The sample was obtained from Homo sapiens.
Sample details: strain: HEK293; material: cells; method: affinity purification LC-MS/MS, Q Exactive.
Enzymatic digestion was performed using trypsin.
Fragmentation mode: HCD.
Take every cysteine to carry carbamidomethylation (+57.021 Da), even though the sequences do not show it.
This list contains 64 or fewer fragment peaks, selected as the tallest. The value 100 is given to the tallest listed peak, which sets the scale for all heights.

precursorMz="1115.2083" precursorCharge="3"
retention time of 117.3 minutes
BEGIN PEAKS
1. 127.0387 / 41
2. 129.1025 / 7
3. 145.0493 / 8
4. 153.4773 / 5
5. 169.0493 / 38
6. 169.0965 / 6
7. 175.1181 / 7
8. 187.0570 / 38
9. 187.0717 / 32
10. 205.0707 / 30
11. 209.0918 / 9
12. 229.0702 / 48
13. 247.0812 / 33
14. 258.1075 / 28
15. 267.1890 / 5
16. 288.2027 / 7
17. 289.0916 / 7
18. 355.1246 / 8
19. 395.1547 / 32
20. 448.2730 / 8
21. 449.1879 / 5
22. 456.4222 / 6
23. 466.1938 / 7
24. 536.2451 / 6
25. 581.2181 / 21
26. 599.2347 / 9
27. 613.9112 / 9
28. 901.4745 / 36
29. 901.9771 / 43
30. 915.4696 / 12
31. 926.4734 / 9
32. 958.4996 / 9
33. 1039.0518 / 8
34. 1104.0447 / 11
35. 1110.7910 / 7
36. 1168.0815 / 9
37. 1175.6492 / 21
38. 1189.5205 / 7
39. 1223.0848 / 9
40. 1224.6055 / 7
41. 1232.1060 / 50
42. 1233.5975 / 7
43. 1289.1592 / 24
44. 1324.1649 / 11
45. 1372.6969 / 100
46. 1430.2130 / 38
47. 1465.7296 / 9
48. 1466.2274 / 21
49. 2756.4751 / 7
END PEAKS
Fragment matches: 175.12 (y1), 209.09 (b2-H2O), 258.11 (internal GEA), 395.15 (b4-H2O), 466.19 (b5-H2O), 536.25 (y4), 581.22 (b6-H2O), 599.23 (b6), 1039.05 (y17 2+), 1168.08 (y19 2+), 1223.08 (y20-H2O 2+), 1232.11 (y20 2+), 1324.16 (y22 2+), 1372.70 (y23 2+), 1430.21 (y24 2+), 1465.73 (y25 2+), 1466.23 (y25 2+ iso1)
Hits:
  EPGEADPAIQEELITQYLAELRNPEEMTR with an M+1 precursor (confidence 90%)
Molecular formula: C143H228N38O52S | Precursor neutral mass: 3342.603 Da (M+1 peak) | Residues the ladder does not order: E1-E4, A8-I9, L13-E25, E26-T28